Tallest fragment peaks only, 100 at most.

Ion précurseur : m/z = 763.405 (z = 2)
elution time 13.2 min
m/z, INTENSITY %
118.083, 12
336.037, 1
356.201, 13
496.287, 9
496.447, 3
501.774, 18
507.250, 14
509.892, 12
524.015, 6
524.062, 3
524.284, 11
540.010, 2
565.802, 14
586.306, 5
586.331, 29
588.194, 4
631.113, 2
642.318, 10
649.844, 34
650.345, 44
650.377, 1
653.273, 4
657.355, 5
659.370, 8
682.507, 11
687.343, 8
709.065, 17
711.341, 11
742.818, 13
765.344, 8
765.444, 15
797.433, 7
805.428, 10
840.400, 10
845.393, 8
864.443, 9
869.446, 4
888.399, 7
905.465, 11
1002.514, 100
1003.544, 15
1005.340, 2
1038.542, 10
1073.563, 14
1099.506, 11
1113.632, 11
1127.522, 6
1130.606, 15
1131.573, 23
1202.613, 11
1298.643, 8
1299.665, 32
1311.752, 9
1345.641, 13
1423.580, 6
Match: INPAGAPTFAPVENK (good, 90%)
Modifications: none; Matched intensity: 42%; Cleavages seen: 6 of 14; Neutral mass: 1524.795 Da; Residues the ladder does not order: I1-N2, P3-A4, T8-F9, A10-K15
Fragment ions: [(496.287, "a6"), (501.774, "y9++"), (507.250, "b6-NH3"), (524.284, "b6"), (565.802, "y11++"), (649.844, "y13++"), (650.345, "y13++ M+1"), (657.355, "y6"), (869.446, "b9"), (905.465, "y8"), (1002.514, "y9"), (1073.563, "y10"), (1130.606, "y11")]

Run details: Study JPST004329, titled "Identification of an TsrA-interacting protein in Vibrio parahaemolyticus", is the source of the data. The study asks how the small protein TsrA represses the type III secretion system 2 regulator VtrB in Vibrio parahaemolyticus. His-tagged TsrA on Ni-NTA beads was incubated with bacterial lysate, and a co-purifying band of about 17 kDa was cut from an SDS-PAGE gel and identified by LC-MS/MS. TsrA-His6 immobilised on Ni-NTA beads and incubated with V. parahaemolyticus lysate; bound proteins separated by SDS-PAGE, Coomassie stained, ~17 kDa band excised for LC-MS/MS protein identification. Recorded for this sample: organism: Vibrio parahaemolyticus; strain: RIMD2210633. Digestion was done with trypsin.